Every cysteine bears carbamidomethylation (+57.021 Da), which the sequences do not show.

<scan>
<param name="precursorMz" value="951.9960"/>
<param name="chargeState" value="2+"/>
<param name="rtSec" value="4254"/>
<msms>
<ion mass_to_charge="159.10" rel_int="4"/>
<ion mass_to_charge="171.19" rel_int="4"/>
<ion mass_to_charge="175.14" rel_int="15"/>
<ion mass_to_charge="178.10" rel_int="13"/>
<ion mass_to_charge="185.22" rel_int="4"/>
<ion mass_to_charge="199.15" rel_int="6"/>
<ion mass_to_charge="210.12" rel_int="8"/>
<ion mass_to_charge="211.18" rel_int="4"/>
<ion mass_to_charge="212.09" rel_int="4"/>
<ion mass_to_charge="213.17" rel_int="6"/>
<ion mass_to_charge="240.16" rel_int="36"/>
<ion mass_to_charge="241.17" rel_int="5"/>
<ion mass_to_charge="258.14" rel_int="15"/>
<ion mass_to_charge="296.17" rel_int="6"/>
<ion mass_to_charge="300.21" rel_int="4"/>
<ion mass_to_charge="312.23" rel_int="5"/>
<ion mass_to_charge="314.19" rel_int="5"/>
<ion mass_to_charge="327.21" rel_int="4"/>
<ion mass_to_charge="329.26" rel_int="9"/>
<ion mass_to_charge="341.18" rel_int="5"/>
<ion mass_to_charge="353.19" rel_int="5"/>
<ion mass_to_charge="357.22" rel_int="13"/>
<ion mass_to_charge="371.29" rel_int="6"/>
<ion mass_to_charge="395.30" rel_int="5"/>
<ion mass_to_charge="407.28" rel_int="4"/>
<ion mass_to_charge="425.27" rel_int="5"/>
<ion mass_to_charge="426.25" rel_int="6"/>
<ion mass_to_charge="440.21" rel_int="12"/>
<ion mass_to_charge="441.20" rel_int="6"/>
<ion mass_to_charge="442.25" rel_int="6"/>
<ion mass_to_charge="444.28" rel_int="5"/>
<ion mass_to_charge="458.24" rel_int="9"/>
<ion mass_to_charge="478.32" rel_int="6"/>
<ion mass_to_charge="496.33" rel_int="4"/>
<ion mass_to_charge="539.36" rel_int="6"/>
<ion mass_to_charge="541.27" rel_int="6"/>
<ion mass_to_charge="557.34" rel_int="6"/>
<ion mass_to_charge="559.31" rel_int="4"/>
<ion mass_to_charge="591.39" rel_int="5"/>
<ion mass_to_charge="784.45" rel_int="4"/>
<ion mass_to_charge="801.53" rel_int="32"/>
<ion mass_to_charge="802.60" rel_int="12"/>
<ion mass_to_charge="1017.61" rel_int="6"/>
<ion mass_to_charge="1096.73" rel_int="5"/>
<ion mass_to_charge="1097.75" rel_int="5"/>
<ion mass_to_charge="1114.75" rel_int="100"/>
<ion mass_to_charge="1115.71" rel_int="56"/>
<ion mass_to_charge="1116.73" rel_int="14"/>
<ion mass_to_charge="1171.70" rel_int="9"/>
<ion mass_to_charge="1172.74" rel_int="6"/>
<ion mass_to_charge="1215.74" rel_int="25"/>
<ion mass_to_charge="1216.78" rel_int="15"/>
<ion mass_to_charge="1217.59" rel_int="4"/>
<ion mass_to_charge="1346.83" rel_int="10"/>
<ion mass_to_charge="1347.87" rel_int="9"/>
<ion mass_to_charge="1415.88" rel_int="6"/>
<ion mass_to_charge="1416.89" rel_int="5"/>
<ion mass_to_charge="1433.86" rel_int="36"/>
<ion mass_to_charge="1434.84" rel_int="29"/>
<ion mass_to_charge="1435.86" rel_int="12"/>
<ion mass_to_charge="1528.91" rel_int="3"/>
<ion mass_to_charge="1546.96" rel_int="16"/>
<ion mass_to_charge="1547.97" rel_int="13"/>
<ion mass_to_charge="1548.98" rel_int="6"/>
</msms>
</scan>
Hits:
* GTVVLSMTPSEPIITSDR (confidence 99%)
Modified residues: none
Elemental formula: C81H139N21O29S
Calculated mass: 1901.9768 Da
Error: +0.3 ppm
Matched intensity: 70%
Bond coverage: 12 of 17
Order not fixed by the main ion series: G1-T2, S10-E11, P12-I13, T15-D17
Explained peaks: 175.14: y1; 478.32: y4; 591.39: y5; 801.53: y7; 1017.61: y9; 1114.75: y10; 1215.74: y11; 1346.83: y12; 1433.86: y13; 1546.96: y14; 159.10: b2; 258.14: b3; 357.22: b4; 557.34: b6; 784.45: y7-17; 1096.73: y10-18; 1415.88: y13-18; 1528.91: y14-18; 240.16: b3-18; 539.36: b6-18; 329.26: a4; 1171.70: a12; 802.60: y7 isotope; 1115.71: y10 isotope; 1216.78: y11 isotope; 1347.87: y12 isotope; 1434.84: y13 isotope; 1547.97: y14 isotope

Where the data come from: enzyme=trypsin. Ions fragmented via HCD. Fragment tolerance: 0.5 m/z.